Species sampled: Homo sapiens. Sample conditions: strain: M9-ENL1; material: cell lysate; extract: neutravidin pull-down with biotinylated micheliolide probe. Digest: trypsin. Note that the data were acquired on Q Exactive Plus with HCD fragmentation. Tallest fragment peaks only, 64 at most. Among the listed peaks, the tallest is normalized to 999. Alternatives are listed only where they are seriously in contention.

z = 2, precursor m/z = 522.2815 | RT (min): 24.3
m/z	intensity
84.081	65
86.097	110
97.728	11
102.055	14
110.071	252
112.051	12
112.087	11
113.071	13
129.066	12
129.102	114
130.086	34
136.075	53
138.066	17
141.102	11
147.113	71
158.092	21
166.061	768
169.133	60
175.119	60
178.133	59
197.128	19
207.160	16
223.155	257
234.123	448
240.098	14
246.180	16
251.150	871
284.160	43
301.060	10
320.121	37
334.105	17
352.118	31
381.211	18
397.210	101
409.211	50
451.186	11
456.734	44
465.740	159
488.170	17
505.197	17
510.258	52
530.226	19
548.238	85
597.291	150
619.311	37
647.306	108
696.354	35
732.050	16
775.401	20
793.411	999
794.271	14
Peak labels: 84.081 (K-NH3 immonium), 86.097 (L/I immonium), 110.071 (H immonium), 129.102 (y1-H2O), 130.086 (y1-NH3), 147.113 (y1), 169.133 (int PV-CO), 197.128 (int PV), 223.155 (a2), 246.180 (y2), 251.150 (b2), 284.160 (int PVS), 334.105 (int STM(diox)-H2O), 352.118 (int STM(diox)), 397.210 (y7²⁺), 409.211 (y3), 451.186 (int VSTM(diox)), 456.734 (y8-H2O²⁺), 465.740 (y8²⁺), 510.258 (y4), 548.238 (int PVSTM(diox)), 597.291 (y5), 647.306 (int PVSTM(diox)V), 696.354 (y6), 775.401 (y7-H2O), 793.411 (y7)
Potential peptides:
* IHPVSTM(diox)VK (prob. 0.90)
PTMs: dioxidation on M7
Molecular formula: C45H78N12O14S
Share of listed intensity explained: 69%
Cleavages seen: 8 of 8
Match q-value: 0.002
From protein: L-lactate dehydrogenase B chain (LDHB, P07195)
Protein positions: 271-279
Observed mass: 1042.548 Da
Order taken from the database: none